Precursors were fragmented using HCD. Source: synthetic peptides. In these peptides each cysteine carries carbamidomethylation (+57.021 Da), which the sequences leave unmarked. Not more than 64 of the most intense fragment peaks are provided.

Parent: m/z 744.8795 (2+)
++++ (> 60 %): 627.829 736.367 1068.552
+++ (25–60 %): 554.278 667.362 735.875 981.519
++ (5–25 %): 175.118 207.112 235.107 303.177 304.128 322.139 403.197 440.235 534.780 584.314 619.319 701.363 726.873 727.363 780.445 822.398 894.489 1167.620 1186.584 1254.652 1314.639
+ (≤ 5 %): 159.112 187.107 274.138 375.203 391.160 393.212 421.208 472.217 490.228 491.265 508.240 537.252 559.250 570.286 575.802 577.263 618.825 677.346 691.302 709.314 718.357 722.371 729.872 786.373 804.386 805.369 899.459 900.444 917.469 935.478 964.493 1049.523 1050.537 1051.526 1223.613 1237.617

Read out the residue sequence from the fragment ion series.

The uncharged mass of the precursor at m/z 744.8795 (2+) is 1487.744 Da.

y series | from C-terminus | start H2O + H+ (19.018):
y1 175.118: +156.100 = R
y2 303.177: +128.059 = Q
y3 440.235: +137.058 = H
y4 554.278: +114.043 = N
y5 667.362: +113.084 = L/I
y6 780.445: +113.083 = L/I
y7 894.489: +114.044 = N
y8 981.519: +87.030 = S
y9 1068.552: +87.033 = S
y10 1167.620: +99.068 = V
y11 1254.652: +87.032 = S
Going from the last y ion to the whole peptide (MH+): 234.10 = a gap that could be A + Y, or F + S, or H + P

The b ions, taken from the N-terminus, build up from a proton (1.007):
b2 235.107: +234.100 = a gap that could be A + Y, or F + S, or H + P
b3 322.139: +87.032 = S
b4 421.208: +99.069 = V
b5 508.240: +87.032 = S
b7 709.314: +201.074 = a gap that could be N + S
b8 822.398: +113.084 = L/I
b9 935.478: +113.080 = L/I
b10 1049.523: +114.045 = N
b11 1186.584: +137.061 = H
b12 1314.639: +128.055 = Q
From the end of the b ladder to the whole peptide (MH+, less water): 156.10 = R

That gives {234.100}SVSSNLLNHQR; these steps do not settle the rest. Read L as L or I.

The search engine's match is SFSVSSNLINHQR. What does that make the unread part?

234.100: SF, 234.100 by calculation
The peptide's calculated mass is 1487.748 Da.

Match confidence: 99%
Annotation: 175.118 y(1)+ +R, 303.177 y(2)+ +Q, 440.235 y(3)+ +H, 554.278 y(4)+ +N, 667.362 y(5)+ +I, 780.445 y(6)+ +L, 894.489 y(7)+ +N, 981.519 y(8)+ +S, 491.265 y(8)++, 1068.552 y(9)+ +S, 534.780 y(9)++, 1167.620 y(10)+ +V, 584.314 y(10)++, 1254.652 y(11)+ +S, 627.829 y(11)++, 701.363 y(12)++ +F, 235.107 b(2)+ +SF, 322.139 b(3)+ +S, 421.208 b(4)+ +V, 508.240 b(5)+ +S, 709.314 b(7)+ +SN, 822.398 b(8)+ +L, 935.478 b(9)+ +I, 1049.523 b(10)+ +N, 1186.584 b(11)+ +H, 1314.639 b(12)+ +Q, 537.252 y(4)-NH3+, 964.493 y(8)-NH3+, 1050.537 y(9)-H2O+, 1051.526 y(9)-NH3+, 575.802 y(10)-NH3++, 1237.617 y(11)-NH3+, 618.825 y(11)-H2O++, 619.319 y(11)-NH3++, 304.128 b(3)-H2O+, 403.197 b(4)-H2O+, 490.228 b(5)-H2O+, 577.263 b(6)-H2O+, 691.302 b(7)-H2O+, 804.386 b(8)-H2O+, 805.369 b(8)-NH3+, 917.469 b(9)-H2O+, 207.112 a(2)+, 393.212 a(4)+, 735.875 precursor-H2O++, 736.367 precursor-NH3++, 159.112 int(SV-CO), 187.107 int(SV), 274.138 int(SVS)